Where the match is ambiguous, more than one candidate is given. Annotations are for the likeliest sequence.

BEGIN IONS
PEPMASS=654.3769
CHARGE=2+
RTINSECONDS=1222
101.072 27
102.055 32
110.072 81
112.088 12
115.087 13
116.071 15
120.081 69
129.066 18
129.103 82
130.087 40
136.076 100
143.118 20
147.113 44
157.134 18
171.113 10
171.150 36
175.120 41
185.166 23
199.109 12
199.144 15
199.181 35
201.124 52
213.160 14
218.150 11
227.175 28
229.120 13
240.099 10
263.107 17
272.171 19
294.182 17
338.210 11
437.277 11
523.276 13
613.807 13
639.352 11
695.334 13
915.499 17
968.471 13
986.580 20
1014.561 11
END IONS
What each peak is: 175.120 = y1 +R, 639.352 = y5, 968.471 = y8 +VDD, 227.175 = b2 +LL, 199.181 = a2, 102.055 = immonium E, 110.072 = immonium H, 112.088 = immonium R-NH3
Best candidate: LLIVDDHEVVR
Reliability: low, 55%
Competing matches: VVTFRPSQVFK (very low, 20%); something unlisted (very low, 25%)
Precursor neutral mass: 1306.739 Da

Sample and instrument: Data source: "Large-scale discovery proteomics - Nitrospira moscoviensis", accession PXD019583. Organism: Nitrospira moscoviensis. Sample conditions: strain: M-1; genome: NZ_CP011801.1; material: cells; medium: NOB mineral salts medium with nitrite; setting: membrane bioreactor, steady state; extract: membrane protein fraction (DDM solubilised). The protease used was trypsin. The mass spectrometer used for acquisition was Q Exactive.